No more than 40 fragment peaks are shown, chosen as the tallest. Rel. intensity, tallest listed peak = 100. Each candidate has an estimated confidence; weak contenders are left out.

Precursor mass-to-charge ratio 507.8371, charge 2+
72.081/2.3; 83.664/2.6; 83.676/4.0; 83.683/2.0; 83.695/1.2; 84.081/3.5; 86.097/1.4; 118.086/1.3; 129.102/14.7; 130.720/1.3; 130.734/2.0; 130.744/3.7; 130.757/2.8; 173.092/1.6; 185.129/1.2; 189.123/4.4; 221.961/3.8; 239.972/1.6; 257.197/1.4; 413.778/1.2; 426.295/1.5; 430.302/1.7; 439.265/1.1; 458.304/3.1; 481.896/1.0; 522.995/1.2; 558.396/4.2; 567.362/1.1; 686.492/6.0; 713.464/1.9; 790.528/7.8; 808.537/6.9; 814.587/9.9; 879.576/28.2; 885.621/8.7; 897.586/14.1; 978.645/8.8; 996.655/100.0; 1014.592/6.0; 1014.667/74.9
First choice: EAKKKKLAV
How sure: 0.99
Other possibilities: none in contention
Mods: none | Molecular formula: C46H87N13O12 | Theoretical neutral mass: 1013.6597 Da | Explained intensity: 50% | Cleavages seen: 8 of 8 | Source protein: Ras GTPase-activating-like protein IQGAP1 (IQGAP1, P46940) | Residues: 670-678 | Species: Homo sapiens | Neutral mass: 1013.660 Da | Residues whose order the peaks leave open: none
Fragment ions:
72.081/2.3 (imm(V)); 83.664/2.6 (?); 83.676/4.0 (?); 83.683/2.0 (?); 83.695/1.2 (?); 84.081/3.5 (imm(K-NH3)); 86.097/1.4 (imm(L/I)); 118.086/1.3 (y1+); 129.102/14.7 (?); 130.720/1.3 (?); 130.734/2.0 (?); 130.744/3.7 (?); 130.757/2.8 (?); 173.092/1.6 (a2+); 185.129/1.2 (?); 189.123/4.4 (y2+); 221.961/3.8 (?); 239.972/1.6 (?); 257.197/1.4 (?); 413.778/1.2 (b7++); 426.295/1.5 (?); 430.302/1.7 (y4+); 439.265/1.1 (b4-H2O+); 458.304/3.1 (?); 481.896/1.0 (?); 522.995/1.2 (?); 558.396/4.2 (y5+); 567.362/1.1 (b5-H2O+); 686.492/6.0 (y6+); 713.464/1.9 (b6+); 790.528/7.8 (?); 808.537/6.9 (b7-H2O+); 814.587/9.9 (y7+); 879.576/28.2 (b8-H2O+); 885.621/8.7 (y8+); 897.586/14.1 (b8+); 978.645/8.8 (?); 996.655/100.0 (?); 1014.592/6.0 (?); 1014.667/74.9 (precursor+)

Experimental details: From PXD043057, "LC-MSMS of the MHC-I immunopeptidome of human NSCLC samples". The sample material stems from Homo sapiens. Conditions of this sample: material: lung tumor tissue; clinical group: non-small cell lung carcinoma; extract: MHC class I immunoprecipitation (W6/32), eluted peptides. Data were acquired on peptides that had not been treated with a protease. For these measurements the instrument was orbitrap.